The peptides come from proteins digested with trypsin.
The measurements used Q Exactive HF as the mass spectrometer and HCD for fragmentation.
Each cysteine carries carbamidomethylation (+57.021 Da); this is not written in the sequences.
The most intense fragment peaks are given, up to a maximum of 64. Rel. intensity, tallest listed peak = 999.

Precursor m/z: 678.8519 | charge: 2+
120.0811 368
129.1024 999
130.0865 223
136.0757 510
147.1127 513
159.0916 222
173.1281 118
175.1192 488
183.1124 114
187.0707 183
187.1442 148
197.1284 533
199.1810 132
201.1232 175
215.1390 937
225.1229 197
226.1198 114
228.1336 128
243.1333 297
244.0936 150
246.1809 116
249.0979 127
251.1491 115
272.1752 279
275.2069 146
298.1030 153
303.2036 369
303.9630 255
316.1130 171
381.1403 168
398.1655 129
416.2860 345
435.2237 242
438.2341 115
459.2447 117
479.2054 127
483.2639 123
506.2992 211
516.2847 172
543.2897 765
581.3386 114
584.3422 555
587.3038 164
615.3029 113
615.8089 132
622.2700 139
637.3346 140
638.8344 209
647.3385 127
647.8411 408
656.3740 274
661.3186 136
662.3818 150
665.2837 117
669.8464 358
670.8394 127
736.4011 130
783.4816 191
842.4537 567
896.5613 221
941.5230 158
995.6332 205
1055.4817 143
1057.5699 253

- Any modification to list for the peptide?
  No, nothing to report.

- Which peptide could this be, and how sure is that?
  QDATVWIPSPSR
Chance of being right: 99%

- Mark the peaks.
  {"159.09": "imm(W)", "175.12": "y1", "244.09": "b2", "298.10": "b3-NH3", "398.17": "b4-H2O", "543.29": "y5", "656.37": "y6", "669.85": "precursor-H2O++", "842.45": "y7", "941.52": "y8"}